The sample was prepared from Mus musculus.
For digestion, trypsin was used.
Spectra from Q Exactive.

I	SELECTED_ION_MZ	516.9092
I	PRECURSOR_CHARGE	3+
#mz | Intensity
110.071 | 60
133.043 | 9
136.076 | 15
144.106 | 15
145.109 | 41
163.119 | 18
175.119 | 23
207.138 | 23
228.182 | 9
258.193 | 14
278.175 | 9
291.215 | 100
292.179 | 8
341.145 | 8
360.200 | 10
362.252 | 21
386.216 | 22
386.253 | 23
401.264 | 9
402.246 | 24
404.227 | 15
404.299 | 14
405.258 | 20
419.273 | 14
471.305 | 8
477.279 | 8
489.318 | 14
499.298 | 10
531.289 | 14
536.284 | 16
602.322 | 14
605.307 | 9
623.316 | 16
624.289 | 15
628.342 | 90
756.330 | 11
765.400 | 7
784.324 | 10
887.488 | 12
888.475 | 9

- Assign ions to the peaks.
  {"175.12": "y1", "402.25": "y3", "531.29": "y4", "628.34": "y5", "765.40": "y6", "292.18": "b1", "624.29": "b4", "784.32": "b5", "756.33": "a5", "341.15": "internal PEN", "110.07": "immonium H", "133.04": "immonium C(cam)", "145.11": "cleaved tag"}

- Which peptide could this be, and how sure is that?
  [iTRAQ4plex]-FMSNC[Carbamidomethyl]HPENLR, 0.99